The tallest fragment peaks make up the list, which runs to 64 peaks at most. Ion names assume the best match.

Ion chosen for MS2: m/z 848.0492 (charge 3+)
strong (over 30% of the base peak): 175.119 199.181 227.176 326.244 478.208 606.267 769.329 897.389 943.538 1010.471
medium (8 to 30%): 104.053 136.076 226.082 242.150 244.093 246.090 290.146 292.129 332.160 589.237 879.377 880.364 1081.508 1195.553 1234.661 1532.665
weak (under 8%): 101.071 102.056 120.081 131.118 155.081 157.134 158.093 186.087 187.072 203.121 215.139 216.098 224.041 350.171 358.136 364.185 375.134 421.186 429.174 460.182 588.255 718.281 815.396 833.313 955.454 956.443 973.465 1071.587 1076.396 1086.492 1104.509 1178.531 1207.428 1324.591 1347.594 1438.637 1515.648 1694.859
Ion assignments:
Q immonium: 101.071
E immonium: 102.056
M immonium: 104.053
Y immonium: 136.076
y1-NH3: 158.093
y1: 175.119
int. NA: 186.087
a2: 199.181
int. NE-CO: 216.098
int. NE-H2O: 226.082
b2: 227.176
int. LQ: 242.150
int. NE: 244.093
int. MN: 246.090
y2: 290.146
int. QY: 292.129
b3: 326.244
int. NEN: 358.136
int. MNE: 375.134
y3: 421.186
int. NENA: 429.174
y4: 478.208
y5-H2O: 588.255
y5-NH3: 589.237
y5: 606.267
y6: 769.329
b7: 815.396
y7-H2O: 879.377
y7-NH3: 880.364
y7: 897.389
b9-H2O: 955.454
b9-NH3: 956.443
b9: 973.465
y8: 1010.471
y9: 1081.508
b10-H2O: 1086.492
b10: 1104.509
y10-NH3: 1178.531
y10: 1195.553
y11: 1324.591
b12: 1347.594
y12: 1438.637
b14-NH3: 1515.648
b14: 1532.665
ID: ILVMNEDGTMNENALQYQGMDR
Assignment confidence: 99%
Alternatives: none
Chemical formula: C104H168N30O38S3
Precursor error: -1.6 ppm
Matched intensity: 86%
From protein: Valine--tRNA ligase (valS, Q05873)
Species: Bacillus subtilis
Observed mass: 2541.126 Da

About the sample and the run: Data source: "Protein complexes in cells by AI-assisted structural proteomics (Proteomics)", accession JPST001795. Species: Bacillus subtilis subsp. subtilis str. 168. Experimental condition: strain: 168. Digested with trypsin. Instrument of acquisition: Q Exactive.